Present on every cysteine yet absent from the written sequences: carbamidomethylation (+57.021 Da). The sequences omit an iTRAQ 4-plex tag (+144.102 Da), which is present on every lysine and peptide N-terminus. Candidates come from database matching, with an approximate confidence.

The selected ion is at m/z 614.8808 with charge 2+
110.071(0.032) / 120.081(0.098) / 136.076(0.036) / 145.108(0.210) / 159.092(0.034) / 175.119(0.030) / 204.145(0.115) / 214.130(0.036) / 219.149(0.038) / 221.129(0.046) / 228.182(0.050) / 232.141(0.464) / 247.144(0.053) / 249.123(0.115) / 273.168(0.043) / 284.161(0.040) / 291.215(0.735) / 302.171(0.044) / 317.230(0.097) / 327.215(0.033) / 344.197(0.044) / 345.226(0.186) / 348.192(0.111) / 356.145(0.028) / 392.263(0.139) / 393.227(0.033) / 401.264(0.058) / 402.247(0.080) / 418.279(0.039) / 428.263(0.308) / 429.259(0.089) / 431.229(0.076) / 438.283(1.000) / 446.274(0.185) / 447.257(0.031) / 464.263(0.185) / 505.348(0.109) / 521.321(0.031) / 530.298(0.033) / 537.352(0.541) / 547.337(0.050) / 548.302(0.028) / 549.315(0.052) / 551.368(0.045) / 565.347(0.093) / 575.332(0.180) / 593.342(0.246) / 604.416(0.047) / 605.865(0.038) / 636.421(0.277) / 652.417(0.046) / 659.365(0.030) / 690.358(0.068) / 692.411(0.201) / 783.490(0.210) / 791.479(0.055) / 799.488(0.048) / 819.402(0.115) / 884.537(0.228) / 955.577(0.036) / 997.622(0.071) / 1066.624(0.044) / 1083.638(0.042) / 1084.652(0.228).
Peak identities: 291.215 is y1, 438.283 is y2, 537.352 is y3, 636.421 is y4, 783.490 is y5, 884.537 is y6, 997.622 is y7, 232.141 is b1, 345.226 is b2, 446.274 is b3, 593.342 is b4, 692.411 is b5, 791.479 is b6, 327.215 is b2-H2O, 428.263 is b3-H2O, 575.332 is b4-H2O, 204.145 is a1, 317.230 is a2, 418.279 is a3, 565.347 is a4, 219.149 is FV-CO internal, 221.129 is TF-CO internal, 247.144 is FV internal, 249.123 is TF internal, 348.192 is TFV internal, 447.257 is TFVV internal, 120.081 is imm(F), 145.108 is whole tag
Top hit: SITFVVFK
Probability correct: 0.99
Lower-ranked matches: none
Modified residues: only the fixed ones; Elemental formula: C55[13C]6H97N11[15N]2O13; Calculated mass: 1227.7471 Da; Share of listed intensity explained: 73%; Cleavages seen: 7 of 7; Protein match: Carnitine O-palmitoyltransferase 1, liver isoform (Cpt1a, P97742); Protein positions: 456-463; Observed mass: 1227.747 Da

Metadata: The sample comes from Mus musculus. Sample details: material: sperm; itraq mix: Cmtm4 knockout and wild type. The digestion used trypsin. The data come from Q Exactive.